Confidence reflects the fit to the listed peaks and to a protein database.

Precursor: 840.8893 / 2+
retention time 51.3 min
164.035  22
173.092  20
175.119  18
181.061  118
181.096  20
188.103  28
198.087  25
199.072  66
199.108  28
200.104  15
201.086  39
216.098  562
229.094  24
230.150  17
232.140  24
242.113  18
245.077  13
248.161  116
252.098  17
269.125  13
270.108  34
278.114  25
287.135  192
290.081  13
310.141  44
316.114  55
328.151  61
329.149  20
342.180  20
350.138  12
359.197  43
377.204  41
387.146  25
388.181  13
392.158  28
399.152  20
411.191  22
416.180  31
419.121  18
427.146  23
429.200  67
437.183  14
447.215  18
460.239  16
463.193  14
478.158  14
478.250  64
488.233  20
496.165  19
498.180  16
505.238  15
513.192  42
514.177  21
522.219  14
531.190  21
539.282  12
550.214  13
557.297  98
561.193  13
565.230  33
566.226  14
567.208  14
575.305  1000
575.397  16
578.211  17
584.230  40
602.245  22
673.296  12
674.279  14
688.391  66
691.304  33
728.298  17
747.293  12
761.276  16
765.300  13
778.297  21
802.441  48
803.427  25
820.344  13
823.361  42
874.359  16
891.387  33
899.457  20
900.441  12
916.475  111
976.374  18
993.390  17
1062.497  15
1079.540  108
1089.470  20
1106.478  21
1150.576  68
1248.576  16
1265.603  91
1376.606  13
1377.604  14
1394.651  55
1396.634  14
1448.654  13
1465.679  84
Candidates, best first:
1) SQAEDAYNNIPTETK (prob. 99%)
Modifications: none | Monoisotopic mass: 1679.7639 Da | Precursor error: +0.1 ppm | Bond coverage: 11 of 14 | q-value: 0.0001 | Protein: TOG domain-containing protein (A0A8R2M1S6) | Residues: 24-38 | Neutral mass: 1679.764 Da | Stretches of unproven order: S1-Q2, T14-K15
Assignments: y2 at 248.16 | y3 at 377.20 | y4 at 478.25 | y5 at 575.31 | y6 at 688.39 | y8 at 916.48 | y9 at 1079.54 | y10 at 1150.58 | y11 at 1265.60 | y12 at 1394.65 | y13 at 1465.68 | b2 at 216.10 | b3 at 287.14 | b4 at 416.18 | b6 at 602.25 | b7 at 765.30 | b9 at 993.39 | b10 at 1106.48 | y2-H2O at 230.15 | y3-H2O at 359.20 | y4-H2O at 460.24 | y5-H2O at 557.30 | y8-NH3 at 899.46 | y11-NH3 at 1248.58 | y13-NH3 at 1448.65 | b2-H2O at 198.09 | b2-NH3 at 199.07 | b3-H2O at 269.13 | b3-NH3 at 270.11 | b4-NH3 at 399.15 | b5-H2O at 513.19 | b5-NH3 at 514.18 | b6-H2O at 584.23 | b7-H2O at 747.29 | b9-NH3 at 976.37 | a2 at 188.10 | a4 at 388.18 | internal AE-CO at 173.09 | internal PT-H2O at 181.10 | internal PT at 199.11 | internal QA at 200.10 | internal AE at 201.09 | internal NN at 229.09 | internal ED at 245.08 | internal YN at 278.11 | internal PTE-H2O at 310.14 | internal AED at 316.11 | internal PTE at 328.15 | internal QAE at 329.15 | internal NNI at 342.18 | internal DAY at 350.14 | internal YNN at 392.16 | internal PTET at 429.20 | internal AYNN at 463.19 | internal YNNI at 505.24

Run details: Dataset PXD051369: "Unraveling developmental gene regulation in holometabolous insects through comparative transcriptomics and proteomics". In terms of species, the sample is from Bombyx mori. Conditions of this sample: material: whole animal; time: egg, freshly laid (white); stage: egg. Proteins were subjected to digestion with trypsin. The measurements used Orbitrap Exploris 480 as the mass spectrometer and HCD for fragmentation.